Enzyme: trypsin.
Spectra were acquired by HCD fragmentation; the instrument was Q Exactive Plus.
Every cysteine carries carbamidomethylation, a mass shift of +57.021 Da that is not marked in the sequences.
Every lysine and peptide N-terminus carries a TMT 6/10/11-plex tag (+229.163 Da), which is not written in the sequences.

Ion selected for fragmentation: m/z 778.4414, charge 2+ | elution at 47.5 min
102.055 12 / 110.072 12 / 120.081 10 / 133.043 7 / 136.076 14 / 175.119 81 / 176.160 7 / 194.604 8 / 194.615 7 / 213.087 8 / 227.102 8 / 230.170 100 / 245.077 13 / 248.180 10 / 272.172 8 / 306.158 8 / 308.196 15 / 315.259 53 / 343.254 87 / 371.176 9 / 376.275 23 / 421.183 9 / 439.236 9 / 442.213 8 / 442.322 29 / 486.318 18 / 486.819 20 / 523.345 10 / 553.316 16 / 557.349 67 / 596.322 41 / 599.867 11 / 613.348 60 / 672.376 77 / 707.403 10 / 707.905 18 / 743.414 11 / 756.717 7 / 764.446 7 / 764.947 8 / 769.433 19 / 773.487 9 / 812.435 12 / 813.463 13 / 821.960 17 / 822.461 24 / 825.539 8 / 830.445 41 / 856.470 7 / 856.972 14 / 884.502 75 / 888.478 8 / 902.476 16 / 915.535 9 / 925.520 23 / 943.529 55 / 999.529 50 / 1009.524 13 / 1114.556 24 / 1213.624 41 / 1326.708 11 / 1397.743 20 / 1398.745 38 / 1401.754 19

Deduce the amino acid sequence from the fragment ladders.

The precursor, m/z 778.4414 with charge state 2+, has neutral mass 1554.868 Da.

y ladder, starting at 19.018 for water plus a proton, read from the C-terminus:
y1 175.119: +156.101 = R
y2 306.158: +131.039 = M
y ion 613.348: +307.190 = an unassigned stretch
y ion 813.463: +200.115 = a gap (could be L/I + S, or T + V, in either order)
y ion 884.502: +71.039 = A
y ion 999.529: +115.027 = D
y ion 1114.556: +115.027 = D
y ion 1213.624: +99.068 = V
The whole peptide (MH+) lies 342.25 above the last y ion, matching L/I with the terminal +229.16

With a proton (1.007) as the starting point, the b ladder from the N-terminus reads:
b1 343.254: +342.247 = L/I with the terminal +229.16
b2 442.322: +99.068 = V
b3 557.349: +115.027 = D
b4 672.376: +115.027 = D
b5 743.414: +71.038 = A
b6 830.445: +87.031 = S
b7 943.529: +113.084 = L/I

Putting the steps together: LVDDASL[307.190 Da]MR. This is not a full sequence. L is written for L/I.

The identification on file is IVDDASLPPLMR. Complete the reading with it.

PPL accounts for the 307.190 gap (calc. 307.190).
Whole peptide: calculated 1554.864 Da, measured 1554.868.

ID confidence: 99%
Assigned peaks:
175.119: y1
230.170: intact tag
306.158: y2
308.196: LPP internal
315.259: a1
343.254: b1
439.236: PPLM internal
442.322: b2
557.349: b3
596.322: y5-NH3
613.348: y5
672.376: b4
743.414: b5
769.433: prec-H2O++
812.435: b6-H2O
813.463: y7
830.445: b6
884.502: y8
915.535: a7
925.520: b7-H2O
943.529: b7
999.529: y9
1114.556: y10
1213.624: y11